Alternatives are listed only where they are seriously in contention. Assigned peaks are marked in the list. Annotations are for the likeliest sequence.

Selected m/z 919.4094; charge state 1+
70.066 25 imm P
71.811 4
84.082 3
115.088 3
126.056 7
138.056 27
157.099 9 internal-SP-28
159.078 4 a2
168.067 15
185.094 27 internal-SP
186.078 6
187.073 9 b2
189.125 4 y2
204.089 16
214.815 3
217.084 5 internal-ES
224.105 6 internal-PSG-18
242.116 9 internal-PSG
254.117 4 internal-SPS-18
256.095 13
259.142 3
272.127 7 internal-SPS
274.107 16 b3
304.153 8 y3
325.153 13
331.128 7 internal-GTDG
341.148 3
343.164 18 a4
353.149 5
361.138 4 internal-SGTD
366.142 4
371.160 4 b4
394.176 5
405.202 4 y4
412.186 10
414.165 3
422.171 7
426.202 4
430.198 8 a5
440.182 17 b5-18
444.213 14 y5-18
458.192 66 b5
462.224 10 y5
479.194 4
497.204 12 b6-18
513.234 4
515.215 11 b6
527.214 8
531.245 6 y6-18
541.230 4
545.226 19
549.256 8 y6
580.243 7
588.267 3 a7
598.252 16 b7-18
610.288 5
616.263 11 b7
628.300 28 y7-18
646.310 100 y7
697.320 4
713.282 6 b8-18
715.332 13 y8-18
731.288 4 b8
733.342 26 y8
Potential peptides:
#1 GESPSGTDGL (confident, 99%)
Chemical formula: C36H58N10O18
Precursor error: +9.9 ppm
Bonds covered: 7 of 9
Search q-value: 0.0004
From protein: Agrin (AGRN, O00468)
Location: 1478-1487
Order taken from the database: G1-E2, G9-L10

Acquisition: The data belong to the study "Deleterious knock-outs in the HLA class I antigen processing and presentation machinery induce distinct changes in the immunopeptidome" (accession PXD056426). Material from Homo sapiens was analysed. Protease digestion: not performed. Instrument = Q Exactive HF; fragmentation = HCD.